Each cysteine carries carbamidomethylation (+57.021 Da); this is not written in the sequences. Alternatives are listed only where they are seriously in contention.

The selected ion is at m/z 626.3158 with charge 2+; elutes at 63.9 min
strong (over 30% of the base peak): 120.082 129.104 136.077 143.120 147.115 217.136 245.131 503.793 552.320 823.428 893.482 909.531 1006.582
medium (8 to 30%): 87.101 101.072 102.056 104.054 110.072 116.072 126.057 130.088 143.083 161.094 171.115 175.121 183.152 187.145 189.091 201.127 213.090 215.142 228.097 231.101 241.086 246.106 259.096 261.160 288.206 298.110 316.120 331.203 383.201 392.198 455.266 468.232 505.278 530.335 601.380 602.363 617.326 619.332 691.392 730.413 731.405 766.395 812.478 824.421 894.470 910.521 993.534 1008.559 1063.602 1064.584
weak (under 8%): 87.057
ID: EEGLGFNIMGGK
Chance of being right: 99%
Mods: none
Mass error: +16.4 ppm
Cleavages seen: 9 of 11
Species: Homo sapiens
Observed mass: 1250.617 Da
Assigned peaks:
- 147.115: y1
- 261.160: y3
- 392.198: y4
- 505.278: y5
- 619.332: y6
- 766.395: y7
- 823.428: y8
- 993.534: y10
- 259.096: b2
- 316.120: b3
- 129.104: y1-H2O
- 130.088: y1-NH3
- 241.086: b2-H2O
- 298.110: b3-H2O
- 102.056: a1
- 231.101: a2
- 87.057: imm N
- 104.054: imm M
- 120.082: imm F

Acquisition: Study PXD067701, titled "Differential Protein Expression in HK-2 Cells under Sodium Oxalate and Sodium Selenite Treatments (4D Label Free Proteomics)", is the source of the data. Source species: Homo sapiens. Conditions of this sample: strain: HK-2; material: cells. Protein digestion was performed with trypsin. Peptides were fragmented with HCD and the spectra were recorded on Q Exactive.